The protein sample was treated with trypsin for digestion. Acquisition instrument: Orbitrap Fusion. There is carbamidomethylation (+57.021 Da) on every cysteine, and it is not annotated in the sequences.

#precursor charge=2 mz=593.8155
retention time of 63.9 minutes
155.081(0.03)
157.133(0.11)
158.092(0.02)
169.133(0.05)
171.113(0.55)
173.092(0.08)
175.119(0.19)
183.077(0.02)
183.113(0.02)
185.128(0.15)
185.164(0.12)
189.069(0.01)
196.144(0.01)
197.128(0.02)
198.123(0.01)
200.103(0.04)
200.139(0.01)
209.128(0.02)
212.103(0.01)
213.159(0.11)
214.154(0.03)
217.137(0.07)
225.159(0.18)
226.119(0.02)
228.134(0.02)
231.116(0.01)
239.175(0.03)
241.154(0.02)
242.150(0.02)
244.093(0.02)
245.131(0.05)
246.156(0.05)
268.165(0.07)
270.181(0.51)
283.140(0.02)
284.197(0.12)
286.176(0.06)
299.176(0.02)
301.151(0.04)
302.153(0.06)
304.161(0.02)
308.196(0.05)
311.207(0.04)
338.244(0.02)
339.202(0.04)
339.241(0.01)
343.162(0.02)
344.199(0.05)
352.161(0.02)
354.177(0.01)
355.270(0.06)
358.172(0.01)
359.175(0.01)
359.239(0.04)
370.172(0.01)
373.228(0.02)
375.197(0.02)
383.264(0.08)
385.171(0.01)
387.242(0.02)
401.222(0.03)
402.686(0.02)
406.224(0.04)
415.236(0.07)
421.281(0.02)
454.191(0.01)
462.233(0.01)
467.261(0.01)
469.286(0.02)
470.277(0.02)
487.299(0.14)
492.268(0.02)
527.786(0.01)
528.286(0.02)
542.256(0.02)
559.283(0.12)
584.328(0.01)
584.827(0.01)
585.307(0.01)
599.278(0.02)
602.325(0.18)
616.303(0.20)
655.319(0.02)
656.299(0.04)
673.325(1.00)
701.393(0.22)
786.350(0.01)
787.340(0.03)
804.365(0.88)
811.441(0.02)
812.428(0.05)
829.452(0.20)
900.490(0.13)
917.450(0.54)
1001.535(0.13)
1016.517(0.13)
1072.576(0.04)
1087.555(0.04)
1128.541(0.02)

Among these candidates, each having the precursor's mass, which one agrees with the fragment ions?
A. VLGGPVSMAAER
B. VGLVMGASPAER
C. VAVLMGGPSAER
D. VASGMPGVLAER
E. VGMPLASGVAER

Chosen: C (VAVLMGGPSAER). How many b and y ions does each candidate match? 8 for A, 8 for B, 16 for C, 7 for D and 5 for E.

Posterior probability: 0.99
Peak annotations:
ion	m/z
GP internal	155.081
y1-NH3+	158.092
b2+	171.113
y1+	175.119
VL-CO internal	185.164
MG internal	189.069
GGP internal	212.103
VL internal	213.159
LM-CO internal	217.137
LM internal	245.131
b3+	270.181
AVL internal	284.197
LMG internal	302.153
y2+	304.161
VLM internal	344.199
a4+	355.270
y3-NH3+	358.172
LMGG internal	359.175
y3+	375.197
b4+	383.264
PSAE internal	385.171
VLMG internal	401.222
y8++	402.686
AVLM internal	415.236
y4+	462.233
y5-NH3+	542.256
y5+	559.283
precursor-NH3++	585.307
y6-NH3+	599.278
y6+	616.303
y7-H2O+	655.319
y7-NH3+	656.299
y7+	673.325
y8-H2O+	786.350
y8-NH3+	787.340
y8+	804.365
b9+	812.428
y9+	917.450
y10+	1016.517
y11+	1087.555
Likely interfering peptide: LATAQVDQLAR (2+), giving b2+ 185.128, y2+ 246.156, b3+ 286.176, y3+ 359.239, y4+ 487.299, y5+ 602.325, y6+ 701.393, y7+ 829.452, y8+ 900.490, y9+ 1001.535, y10+ 1072.576